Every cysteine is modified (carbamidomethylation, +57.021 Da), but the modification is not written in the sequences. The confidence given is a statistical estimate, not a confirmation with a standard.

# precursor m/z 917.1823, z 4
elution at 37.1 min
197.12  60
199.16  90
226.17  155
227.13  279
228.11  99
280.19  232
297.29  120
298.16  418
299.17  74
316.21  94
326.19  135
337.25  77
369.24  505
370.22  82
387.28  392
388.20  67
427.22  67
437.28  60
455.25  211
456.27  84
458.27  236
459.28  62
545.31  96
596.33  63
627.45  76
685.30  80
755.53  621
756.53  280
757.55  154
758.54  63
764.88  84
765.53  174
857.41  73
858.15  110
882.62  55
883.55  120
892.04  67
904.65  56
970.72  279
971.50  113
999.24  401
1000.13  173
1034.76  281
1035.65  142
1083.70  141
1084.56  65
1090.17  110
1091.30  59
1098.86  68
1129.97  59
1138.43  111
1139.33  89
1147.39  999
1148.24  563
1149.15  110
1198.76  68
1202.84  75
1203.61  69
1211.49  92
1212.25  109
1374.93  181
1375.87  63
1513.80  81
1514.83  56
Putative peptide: [Acetyl]-ATTAASSASEPEVEPQAGPEAEGEEDEAKPAGVQRK
Chance of being right: 90%
Mods: acetylation on the N-terminus
Elemental formula: C151H241N43O63
Error: +0.7 ppm
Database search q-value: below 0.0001
Protein: Spliceosome associated factor 3, U4/U6 recycling protein (Sart3, Q9JLI8)
Position in protein: 2-37
Organism: Mus musculus
Precursor neutral mass: 3664.700 Da
Order not fixed by the main ion series: A1-T3, S7-V13, P19-E20, A21-E22, G23-E25, E27-A28, P30-K36
Assignments: 1147.39 -> y22^2, 755.53 -> y7, 369.24 -> b4-18, 298.16 -> b3-18, 999.24 -> y19^2, 387.28 -> b4, 1034.76 -> y20^2, 756.53 -> y7 iso1, 970.72 -> y18^2, 458.27 -> b5, 1083.70 -> y10, 883.55 -> y8, 545.31 -> b6, 316.21 -> b3, 1211.49 -> y23^2, 370.22 -> b4-18 iso1, 1513.80 -> y14, 685.30 -> b8-18, 1202.84 -> y23-18^2, 857.41 -> y16^2, 1098.86 -> y21^2, 1198.76 -> y11, 388.20 -> b4 iso1, 1084.56 -> y10 iso1, 459.28 -> b5 iso1, 197.12 -> b2-18, 1514.83 -> y14 iso1

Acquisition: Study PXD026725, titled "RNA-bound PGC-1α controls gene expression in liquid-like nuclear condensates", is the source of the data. Sample species: Mus musculus. The study asks how the C-terminal domain of the transcriptional coactivator PGC-1α binds RNA and assembles protein complexes in muscle cells. Recombinant His-tagged PGC-1α CTD was used to pull down interacting proteins from C2C12 myotube nuclear extracts, with or without RNase treatment, against no-bait controls; TMT proteomics was also performed. Proteolysis: trypsin. Fragment masses are of low resolution, good to about 0.5 m/z.